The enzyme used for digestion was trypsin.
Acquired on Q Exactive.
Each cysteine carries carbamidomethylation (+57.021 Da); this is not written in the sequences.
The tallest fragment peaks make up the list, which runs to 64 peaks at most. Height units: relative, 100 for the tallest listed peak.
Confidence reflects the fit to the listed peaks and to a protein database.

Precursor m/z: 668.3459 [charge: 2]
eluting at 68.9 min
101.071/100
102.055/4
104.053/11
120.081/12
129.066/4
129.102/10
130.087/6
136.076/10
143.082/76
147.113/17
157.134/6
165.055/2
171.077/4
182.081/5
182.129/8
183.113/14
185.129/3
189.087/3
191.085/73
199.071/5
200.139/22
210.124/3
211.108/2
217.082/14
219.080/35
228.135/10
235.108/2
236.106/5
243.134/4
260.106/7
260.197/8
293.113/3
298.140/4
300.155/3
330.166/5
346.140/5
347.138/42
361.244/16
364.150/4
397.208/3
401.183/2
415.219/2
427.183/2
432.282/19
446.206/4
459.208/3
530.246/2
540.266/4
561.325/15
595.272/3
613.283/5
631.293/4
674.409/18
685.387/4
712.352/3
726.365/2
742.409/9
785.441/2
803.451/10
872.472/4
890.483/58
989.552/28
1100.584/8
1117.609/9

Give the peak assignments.
147.113,y1
260.197,y2
361.244,y3
432.282,y4
561.325,y5
674.409,y6
803.451,y7
890.483,y8
989.552,y9
1117.609,y10
219.080,b2
347.138,b3
446.206,b4
129.102,y1-H2O
130.087,y1-NH3
785.441,y7-H2O
872.472,y8-H2O
1100.584,y10-NH3
191.085,a2
189.087,SE-CO internal
199.071,SE-H2O internal
200.139,QV-CO internal
217.082,SE internal
228.135,QV internal
243.134,EL internal
260.106,MQ internal
330.166,SEL internal
415.219,LEAT internal
459.208,SELE internal
101.071,imm. Q
102.055,imm. E
104.053,imm. M

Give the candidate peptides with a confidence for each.
SMQVSELEATLK
Estimated probability: 99%

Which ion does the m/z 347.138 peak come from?
m/z 347.138 is assigned as b3, that is, the first 3 residues (SMQ), charge 1+.

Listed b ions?
b2, b3 and b4.

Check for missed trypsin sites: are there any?
No missed sites.